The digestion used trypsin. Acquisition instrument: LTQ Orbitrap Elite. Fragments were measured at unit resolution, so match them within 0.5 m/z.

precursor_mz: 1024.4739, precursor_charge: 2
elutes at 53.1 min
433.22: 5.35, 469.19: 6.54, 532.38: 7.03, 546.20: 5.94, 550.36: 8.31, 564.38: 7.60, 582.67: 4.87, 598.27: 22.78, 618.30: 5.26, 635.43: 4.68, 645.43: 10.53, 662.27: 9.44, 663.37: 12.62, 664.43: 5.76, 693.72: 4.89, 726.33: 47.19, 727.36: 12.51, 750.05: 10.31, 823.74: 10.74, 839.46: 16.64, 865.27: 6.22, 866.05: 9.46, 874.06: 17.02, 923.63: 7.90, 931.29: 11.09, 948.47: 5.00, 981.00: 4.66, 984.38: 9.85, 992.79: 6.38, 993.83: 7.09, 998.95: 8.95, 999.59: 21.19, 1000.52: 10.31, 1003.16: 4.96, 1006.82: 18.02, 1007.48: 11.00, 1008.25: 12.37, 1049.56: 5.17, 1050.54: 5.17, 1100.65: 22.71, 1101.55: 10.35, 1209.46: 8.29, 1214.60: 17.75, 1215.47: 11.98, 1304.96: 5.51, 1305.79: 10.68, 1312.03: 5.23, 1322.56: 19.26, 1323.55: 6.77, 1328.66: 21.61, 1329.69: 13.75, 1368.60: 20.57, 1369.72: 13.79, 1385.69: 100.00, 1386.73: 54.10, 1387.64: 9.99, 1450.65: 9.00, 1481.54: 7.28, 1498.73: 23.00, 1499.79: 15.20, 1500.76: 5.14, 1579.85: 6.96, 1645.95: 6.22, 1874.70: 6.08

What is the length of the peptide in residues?
A total of 17 residues.

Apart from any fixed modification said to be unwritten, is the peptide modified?
Yes, the peptide bears carbamidomethylation on C11 and oxidation on M15.

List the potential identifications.
1. MAVTFIGNNTC(cam)IQEM(ox)FR, probability 99%

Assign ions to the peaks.
y3 469.19; b5-H2O 532.38; b5 550.36; y4 598.27; a6 635.43; b6-H2O 645.43; b6 663.37; b6 isotope 664.43; y5 726.33; y5 isotope 727.36; y12++ 750.05; y13++ 823.74; y6 839.46; y14++ 874.06; y15++ 923.63; b9 948.47; y7 999.59; y7 isotope 1000.52; b10 1049.56; y8 1100.65; y8 isotope 1101.55; b11 1209.46; y9 1214.60; y9 isotope 1215.47; b12 1322.56; b12 isotope 1323.55; y10 1328.66; y10 isotope 1329.69; y11-NH3 1368.60; y11-NH3 isotope 1369.72; y11 1385.69; y11 isotope 1386.73; b13 1450.65; y12 1498.73; y12 isotope 1499.79; b14 1579.85